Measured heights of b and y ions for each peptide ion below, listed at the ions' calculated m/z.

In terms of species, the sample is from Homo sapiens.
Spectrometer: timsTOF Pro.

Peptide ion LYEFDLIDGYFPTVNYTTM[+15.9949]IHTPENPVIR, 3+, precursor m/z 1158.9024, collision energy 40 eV
* 277.155	11 b2
* 406.197	37 b3
* 484.324	11 y4
* 553.266	25 b4
* 661.848	69 y11^2
* 668.293	42 b5
* 712.372	32 y12^2
* 762.896	11 y13^2
* 781.377	58 b6
* 824.462	63 y7
* 894.461	12 b7
* 901.449	84 y15^2
* 1009.488	34 b8
* 1050.033	32 y18^2
* 1062.569	88 y9
* 1123.567	87 y19^2
* 1175.653	50 y10
* 1205.099	35 y20^2
* 1229.573	11 b10
* 1233.610	84 y21^2
* 1275.599	12 b21^2
* 1291.123	100 y22^2
* 1347.665	61 y23^2
* 1376.641	68 b11
* 1461.721	35 y25^2

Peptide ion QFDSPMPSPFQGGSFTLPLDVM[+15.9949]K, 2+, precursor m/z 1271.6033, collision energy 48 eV
* 294.148	51 y2
* 393.217	76 y3
* 508.244	66 y4
* 718.380	100 y6
* 831.464	63 y7
* 932.512	10 y8
* 1262.551	64 b11

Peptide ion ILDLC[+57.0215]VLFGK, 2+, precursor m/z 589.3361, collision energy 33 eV
* 227.175	30 b2
* 342.202	51 b3
* 351.203	78 y3
* 455.286	40 b4
* 464.287	100 y4
* 563.355	41 y5
* 615.317	28 b5
* 714.385	28 b6
* 723.386	55 y6
* 836.470	21 y7
* 951.497	53 y8
* 1064.581	55 y9

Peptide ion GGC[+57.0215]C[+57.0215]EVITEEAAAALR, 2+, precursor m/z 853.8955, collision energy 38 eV
* 275.081	10 b3
* 288.203	55 y2
* 359.240	100 y3
* 430.277	67 y4
* 435.112	52 b4
* 501.314	37 y5
* 564.154	65 b5
* 572.352	54 y6
* 663.223	60 b6
* 701.394	64 y7
* 776.307	50 b7
* 830.437	35 y8
* 877.354	61 b8
* 931.484	33 y9
* 1044.568	47 y10
* 1135.439	11 b10
* 1143.637	70 y11
* 1272.679	20 y12
* 1277.514	25 b12
* 1348.551	66 b13
* 1432.710	34 y13

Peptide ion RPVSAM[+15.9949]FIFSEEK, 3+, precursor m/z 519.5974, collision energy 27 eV
* 276.155	6 y2
* 329.671	43 b6^2
* 353.230	31 b3
* 403.205	40 b7^2
* 440.262	43 b4
* 492.230	68 y4
* 511.299	43 b5
* 523.747	71 y8^2
* 639.298	70 y5
* 641.318	6 b11^2
* 652.316	32 y11^2
* 658.334	100 b6
* 752.383	38 y6
* 805.403	40 b7
* 899.451	30 y7
* 918.487	14 b8

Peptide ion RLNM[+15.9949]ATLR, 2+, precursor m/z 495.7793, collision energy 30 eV
* 288.203	48 y2
* 384.235	10 b3
* 389.251	42 y3
* 460.288	49 y4
* 531.271	41 b4
* 602.308	100 b5
* 607.323	55 y5
* 703.356	74 b6
* 721.366	64 y6
* 816.440	42 b7
* 834.450	28 y7

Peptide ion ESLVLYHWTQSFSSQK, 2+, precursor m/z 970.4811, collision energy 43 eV
* 275.171	40 y2
* 330.166	54 b3
* 362.203	45 y3
* 429.234	79 b4
* 449.235	34 y4
* 542.318	100 b5
* 596.304	54 y5
* 683.336	40 y6
* 705.382	78 b6
* 811.394	38 y7
* 842.441	47 b7
* 912.442	26 y8
* 1028.520	44 b8
* 1098.521	49 y9
* 1129.568	47 b9
* 1235.580	44 y10
* 1257.626	18 b10
* 1398.644	40 y11